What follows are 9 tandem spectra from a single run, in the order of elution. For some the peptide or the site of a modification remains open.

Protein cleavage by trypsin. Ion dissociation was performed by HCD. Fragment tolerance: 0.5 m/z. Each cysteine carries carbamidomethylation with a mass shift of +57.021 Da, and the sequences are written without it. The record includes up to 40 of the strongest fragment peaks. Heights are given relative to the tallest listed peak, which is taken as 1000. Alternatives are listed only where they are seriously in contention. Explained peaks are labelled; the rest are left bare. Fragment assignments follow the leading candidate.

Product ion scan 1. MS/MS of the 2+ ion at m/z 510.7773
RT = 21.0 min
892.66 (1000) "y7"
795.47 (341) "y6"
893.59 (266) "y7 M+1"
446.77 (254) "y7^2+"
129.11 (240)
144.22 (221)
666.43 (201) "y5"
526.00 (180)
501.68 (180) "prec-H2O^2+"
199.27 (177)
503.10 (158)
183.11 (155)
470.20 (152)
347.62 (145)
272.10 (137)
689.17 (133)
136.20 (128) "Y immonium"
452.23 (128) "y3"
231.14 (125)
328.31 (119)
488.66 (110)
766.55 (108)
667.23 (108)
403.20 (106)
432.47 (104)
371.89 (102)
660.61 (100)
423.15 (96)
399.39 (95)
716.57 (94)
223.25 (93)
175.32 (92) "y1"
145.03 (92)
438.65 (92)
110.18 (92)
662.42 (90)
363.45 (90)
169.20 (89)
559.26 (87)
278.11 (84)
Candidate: KPETINYR - probable, 90%
Modifications: none | Monoisotopic mass: 1019.5400 Da

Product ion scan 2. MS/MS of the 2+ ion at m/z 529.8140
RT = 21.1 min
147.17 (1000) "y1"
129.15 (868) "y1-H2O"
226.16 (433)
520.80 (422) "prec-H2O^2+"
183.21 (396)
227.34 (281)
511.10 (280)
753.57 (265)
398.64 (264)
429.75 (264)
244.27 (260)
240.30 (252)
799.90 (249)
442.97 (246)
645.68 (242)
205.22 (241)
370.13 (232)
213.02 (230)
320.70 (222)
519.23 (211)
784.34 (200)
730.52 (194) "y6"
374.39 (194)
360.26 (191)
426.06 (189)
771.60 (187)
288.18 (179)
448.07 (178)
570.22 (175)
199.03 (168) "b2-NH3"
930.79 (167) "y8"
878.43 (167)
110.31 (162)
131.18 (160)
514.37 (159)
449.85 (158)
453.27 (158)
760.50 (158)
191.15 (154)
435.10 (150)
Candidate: QSINDLKIK - possible, 55% or AEQVAALTKK - unlikely, 15% or other - unlikely, 30%
The evidence is split between these peptides.

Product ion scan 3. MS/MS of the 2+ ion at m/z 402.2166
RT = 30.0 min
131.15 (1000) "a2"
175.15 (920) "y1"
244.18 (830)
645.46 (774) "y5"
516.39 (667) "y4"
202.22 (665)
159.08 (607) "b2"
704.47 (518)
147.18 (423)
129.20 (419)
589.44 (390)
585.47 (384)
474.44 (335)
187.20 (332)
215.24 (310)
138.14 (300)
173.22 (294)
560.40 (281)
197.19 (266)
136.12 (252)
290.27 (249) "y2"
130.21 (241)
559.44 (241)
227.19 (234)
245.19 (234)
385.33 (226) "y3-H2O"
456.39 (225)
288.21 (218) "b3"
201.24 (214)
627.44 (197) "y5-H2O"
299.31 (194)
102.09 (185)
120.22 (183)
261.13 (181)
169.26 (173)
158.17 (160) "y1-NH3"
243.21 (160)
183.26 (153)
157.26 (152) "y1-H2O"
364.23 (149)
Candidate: SAEILDR - possible, 50% or other - possible, 50%

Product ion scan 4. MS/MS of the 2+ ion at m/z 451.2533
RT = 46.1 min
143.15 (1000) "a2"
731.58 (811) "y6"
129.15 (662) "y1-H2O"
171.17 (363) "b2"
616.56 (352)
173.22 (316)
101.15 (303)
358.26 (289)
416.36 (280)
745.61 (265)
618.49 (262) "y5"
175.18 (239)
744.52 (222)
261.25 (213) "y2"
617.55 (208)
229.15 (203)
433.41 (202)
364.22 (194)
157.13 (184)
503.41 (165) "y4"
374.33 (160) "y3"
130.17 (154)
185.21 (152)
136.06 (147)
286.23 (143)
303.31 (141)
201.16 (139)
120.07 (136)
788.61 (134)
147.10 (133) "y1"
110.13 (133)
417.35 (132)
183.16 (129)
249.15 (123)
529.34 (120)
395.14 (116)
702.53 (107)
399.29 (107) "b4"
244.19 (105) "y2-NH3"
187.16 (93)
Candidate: AVLDELNK - confident, 98%
Modifications: none | Monoisotopic mass: 900.4916 Da

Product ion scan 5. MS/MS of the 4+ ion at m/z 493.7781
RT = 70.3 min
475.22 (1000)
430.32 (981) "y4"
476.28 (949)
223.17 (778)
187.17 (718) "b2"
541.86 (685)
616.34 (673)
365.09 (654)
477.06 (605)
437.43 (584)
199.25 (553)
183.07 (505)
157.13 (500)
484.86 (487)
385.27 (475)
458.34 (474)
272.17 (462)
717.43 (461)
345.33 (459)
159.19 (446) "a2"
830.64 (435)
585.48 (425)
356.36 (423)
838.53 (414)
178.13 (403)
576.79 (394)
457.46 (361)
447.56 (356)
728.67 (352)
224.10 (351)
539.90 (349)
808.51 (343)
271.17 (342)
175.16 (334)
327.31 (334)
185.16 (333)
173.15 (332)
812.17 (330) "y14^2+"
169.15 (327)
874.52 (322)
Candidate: VSYPIYHIDNIVKPVSK - unlikely, 30% or other - likely, 70%

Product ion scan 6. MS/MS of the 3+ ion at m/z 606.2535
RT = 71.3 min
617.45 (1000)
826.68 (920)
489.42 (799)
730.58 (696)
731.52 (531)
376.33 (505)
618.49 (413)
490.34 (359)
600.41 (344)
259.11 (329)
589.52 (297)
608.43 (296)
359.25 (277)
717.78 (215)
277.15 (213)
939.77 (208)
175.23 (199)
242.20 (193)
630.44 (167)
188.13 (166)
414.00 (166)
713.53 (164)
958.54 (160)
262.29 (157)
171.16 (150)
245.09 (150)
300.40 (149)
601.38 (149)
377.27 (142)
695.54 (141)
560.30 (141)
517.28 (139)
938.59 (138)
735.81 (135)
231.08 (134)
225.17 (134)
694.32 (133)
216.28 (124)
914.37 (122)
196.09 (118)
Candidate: no reliable match

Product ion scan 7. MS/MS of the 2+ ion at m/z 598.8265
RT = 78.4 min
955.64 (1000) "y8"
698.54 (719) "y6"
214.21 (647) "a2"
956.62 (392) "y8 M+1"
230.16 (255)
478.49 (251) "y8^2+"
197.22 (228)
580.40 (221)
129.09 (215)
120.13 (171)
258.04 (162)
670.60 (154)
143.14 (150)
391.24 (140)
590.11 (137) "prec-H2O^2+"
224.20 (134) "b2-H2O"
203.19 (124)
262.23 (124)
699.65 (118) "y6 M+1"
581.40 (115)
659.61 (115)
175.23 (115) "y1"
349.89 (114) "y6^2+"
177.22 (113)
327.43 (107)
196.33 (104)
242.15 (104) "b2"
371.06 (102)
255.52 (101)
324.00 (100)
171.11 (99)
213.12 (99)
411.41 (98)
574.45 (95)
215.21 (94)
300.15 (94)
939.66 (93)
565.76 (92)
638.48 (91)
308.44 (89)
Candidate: QLPCPAELLR - unlikely, 35% or other - likely, 65%

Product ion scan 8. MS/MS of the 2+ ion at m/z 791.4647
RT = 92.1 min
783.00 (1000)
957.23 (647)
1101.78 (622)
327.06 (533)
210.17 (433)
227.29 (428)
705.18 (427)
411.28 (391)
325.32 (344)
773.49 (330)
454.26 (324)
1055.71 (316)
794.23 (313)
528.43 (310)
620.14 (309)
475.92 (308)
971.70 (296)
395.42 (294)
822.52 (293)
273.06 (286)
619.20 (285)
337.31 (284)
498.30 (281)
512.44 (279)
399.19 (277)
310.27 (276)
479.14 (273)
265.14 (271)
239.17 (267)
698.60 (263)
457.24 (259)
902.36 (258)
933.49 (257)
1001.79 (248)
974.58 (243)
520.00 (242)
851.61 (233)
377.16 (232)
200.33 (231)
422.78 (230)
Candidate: unknown

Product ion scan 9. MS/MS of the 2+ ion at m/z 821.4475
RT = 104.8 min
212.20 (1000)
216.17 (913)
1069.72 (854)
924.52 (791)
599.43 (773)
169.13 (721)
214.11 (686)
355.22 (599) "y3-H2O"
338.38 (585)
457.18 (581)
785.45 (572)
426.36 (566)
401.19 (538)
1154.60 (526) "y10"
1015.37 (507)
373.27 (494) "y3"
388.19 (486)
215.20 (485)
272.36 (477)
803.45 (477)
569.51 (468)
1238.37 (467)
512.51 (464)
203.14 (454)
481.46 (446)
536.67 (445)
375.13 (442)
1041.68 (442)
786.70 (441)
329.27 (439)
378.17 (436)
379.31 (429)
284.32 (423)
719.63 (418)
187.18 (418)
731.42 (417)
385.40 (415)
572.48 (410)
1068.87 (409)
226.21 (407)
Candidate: LYPNVDFYSGIILK - unlikely, 25% or other - likely, 75%